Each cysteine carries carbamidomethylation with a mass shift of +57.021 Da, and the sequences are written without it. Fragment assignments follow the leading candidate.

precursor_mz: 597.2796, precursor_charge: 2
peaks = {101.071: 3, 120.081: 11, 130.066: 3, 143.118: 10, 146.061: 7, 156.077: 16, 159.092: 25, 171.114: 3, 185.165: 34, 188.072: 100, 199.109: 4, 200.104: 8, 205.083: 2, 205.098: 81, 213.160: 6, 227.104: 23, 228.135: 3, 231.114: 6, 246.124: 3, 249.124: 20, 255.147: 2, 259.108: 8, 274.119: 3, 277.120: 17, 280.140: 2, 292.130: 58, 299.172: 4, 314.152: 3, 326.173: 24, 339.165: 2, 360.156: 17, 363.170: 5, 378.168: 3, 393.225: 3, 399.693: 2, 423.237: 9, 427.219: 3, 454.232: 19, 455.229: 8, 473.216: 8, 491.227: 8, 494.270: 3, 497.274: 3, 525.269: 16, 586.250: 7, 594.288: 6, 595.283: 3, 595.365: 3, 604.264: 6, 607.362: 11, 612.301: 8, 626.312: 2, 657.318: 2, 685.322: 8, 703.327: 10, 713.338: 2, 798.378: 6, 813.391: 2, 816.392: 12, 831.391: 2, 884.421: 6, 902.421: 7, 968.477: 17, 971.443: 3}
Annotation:
205.098,y(1)
292.130,y(2)
363.170,y(3)
491.227,y(4)
816.392,y(7)
277.120,b(2)
378.168,b(3)
604.264,b(5)
703.327,b(6)
831.391,b(7)
902.421,b(8)
274.119,y(2)-H2O
473.216,y(4)-H2O
798.378,y(7)-H2O
259.108,b(2)-H2O
360.156,b(3)-H2O
586.250,b(5)-H2O
685.322,b(6)-H2O
884.421,b(8)-H2O
971.443,b(9)-H2O
249.124,a(2)
171.114,internal TP-CO
199.109,internal TP
200.104,internal QA
227.104,internal PE
228.135,internal VQ
299.172,internal VQA
326.173,internal PEV
427.219,internal TPEV
454.232,internal PEVQ
525.269,internal PEVQA
612.301,internal PEVQAS
101.071,Q immonium
120.081,F immonium
159.092,W immonium
Putative IDs:
  EFTPEVQASW [very high]
Share of listed intensity explained: 62%
Bond coverage: 7 of 9
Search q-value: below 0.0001
Neutral mass: 1192.545 Da
Termini: one end was not made by the enzyme
Residues whose order the peaks leave open: E1-F2, P4-E5

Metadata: Sample origin: Homo sapiens. Conditions of this sample: material: tracheal aspirate; clinical group: intubated premature infant with lung injury. Peptides were generated by digestion with trypsin. The spectra come from Q Exactive, and fragmentation was by HCD.